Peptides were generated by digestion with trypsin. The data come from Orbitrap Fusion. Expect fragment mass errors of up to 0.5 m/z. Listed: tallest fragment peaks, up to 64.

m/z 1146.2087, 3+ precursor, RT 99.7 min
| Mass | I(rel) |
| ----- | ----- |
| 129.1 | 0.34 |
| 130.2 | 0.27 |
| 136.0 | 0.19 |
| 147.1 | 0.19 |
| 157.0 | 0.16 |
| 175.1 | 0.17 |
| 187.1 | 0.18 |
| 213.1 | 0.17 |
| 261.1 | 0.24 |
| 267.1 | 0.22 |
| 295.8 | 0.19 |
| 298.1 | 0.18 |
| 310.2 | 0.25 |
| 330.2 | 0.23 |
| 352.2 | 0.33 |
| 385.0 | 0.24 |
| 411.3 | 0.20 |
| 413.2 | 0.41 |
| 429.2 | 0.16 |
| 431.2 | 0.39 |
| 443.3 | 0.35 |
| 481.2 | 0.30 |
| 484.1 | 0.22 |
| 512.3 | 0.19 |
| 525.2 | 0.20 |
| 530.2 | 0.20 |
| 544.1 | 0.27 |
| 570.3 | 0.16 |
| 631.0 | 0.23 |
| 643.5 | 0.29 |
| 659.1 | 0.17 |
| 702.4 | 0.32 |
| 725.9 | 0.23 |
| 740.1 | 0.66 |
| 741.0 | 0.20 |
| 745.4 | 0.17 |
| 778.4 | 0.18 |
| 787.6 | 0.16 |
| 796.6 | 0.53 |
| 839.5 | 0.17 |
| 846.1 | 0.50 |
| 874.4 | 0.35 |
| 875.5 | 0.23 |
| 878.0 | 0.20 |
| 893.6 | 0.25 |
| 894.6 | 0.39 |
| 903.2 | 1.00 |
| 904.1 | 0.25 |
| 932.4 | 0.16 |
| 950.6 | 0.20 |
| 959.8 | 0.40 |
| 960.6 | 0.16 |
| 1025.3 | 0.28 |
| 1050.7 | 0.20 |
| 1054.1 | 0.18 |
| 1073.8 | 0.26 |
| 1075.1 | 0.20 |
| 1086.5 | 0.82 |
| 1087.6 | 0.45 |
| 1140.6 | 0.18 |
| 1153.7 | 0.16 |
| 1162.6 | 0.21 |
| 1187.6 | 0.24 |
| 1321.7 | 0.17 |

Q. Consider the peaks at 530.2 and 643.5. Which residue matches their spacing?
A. The observed gap, 113.3, agrees with the residue mass of leucine or isoleucine (L/I), 113.1.

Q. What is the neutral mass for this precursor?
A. Neutral mass: 3435.604 Da; formula: (m/z − 1.00728) × 3.

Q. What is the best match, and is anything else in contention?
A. EWDVLLHADRDGALVNLMNSTPDGDYQTYK (almost certain)

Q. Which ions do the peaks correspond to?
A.
b16++ 903.2
y9 1086.5
b13++ 740.1
b14++ 796.6
b15++ 846.1
y9 M+1 1087.6
b3-H2O 413.2
b17++ 959.8
b3 431.2
y7 874.4
y1-H2O 129.1
y5 702.4
b5 643.5
b18++ 1025.3
b7 893.6
y2 310.2
y10 1187.6
y7 M+1 875.5
b17-H2O++ 950.6
y3 411.3
b4 530.2
b4-H2O 512.3
y1 147.1
imm(Y) 136.0
b2-H2O 298.1
p-H2O+++ 1140.6
y25+++ 932.4

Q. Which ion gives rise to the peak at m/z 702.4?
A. The m/z 702.4 peak is y5, meaning the last 5 residues (YQTYK), charge 1+.

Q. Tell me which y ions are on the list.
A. y1, y2, y3, y5, y7, y9, y10 and y25.

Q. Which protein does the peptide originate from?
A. Pyruvate dehydrogenase E1 component (aceE, A0R0B0), residues 327 to 356.